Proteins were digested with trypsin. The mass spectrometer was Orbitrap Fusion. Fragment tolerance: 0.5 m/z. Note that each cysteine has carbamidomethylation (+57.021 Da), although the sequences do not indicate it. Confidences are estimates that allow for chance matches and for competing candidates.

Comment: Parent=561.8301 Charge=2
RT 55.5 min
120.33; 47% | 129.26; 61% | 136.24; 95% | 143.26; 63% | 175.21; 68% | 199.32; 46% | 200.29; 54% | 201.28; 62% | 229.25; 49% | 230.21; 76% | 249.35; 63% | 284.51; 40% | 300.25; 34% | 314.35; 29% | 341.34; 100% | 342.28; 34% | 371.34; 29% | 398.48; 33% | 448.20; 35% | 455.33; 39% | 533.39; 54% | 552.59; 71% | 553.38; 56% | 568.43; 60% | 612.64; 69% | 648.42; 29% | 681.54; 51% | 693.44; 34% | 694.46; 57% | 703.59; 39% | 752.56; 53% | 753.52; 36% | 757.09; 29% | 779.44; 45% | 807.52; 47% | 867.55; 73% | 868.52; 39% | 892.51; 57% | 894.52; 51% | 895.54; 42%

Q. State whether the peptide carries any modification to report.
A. Modifications to report: none.

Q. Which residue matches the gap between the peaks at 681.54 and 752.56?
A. Subtraction gives 71.02, which matches the residue mass of alanine (A) (71.04).

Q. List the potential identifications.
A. AALDAIINPPK
Confidence: very high, 99%

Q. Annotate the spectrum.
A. b2 at 143.26 | y3 at 341.34 | b4 at 371.34 | y4 at 455.33 | y5 at 568.43 | y6 at 681.54 | y7 at 752.56 | y8 at 867.55 | y8 13C at 868.52

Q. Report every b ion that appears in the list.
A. b2 and b4.

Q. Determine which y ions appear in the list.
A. y3, y4, y5, y6, y7 and y8.

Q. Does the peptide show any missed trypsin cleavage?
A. No site was missed.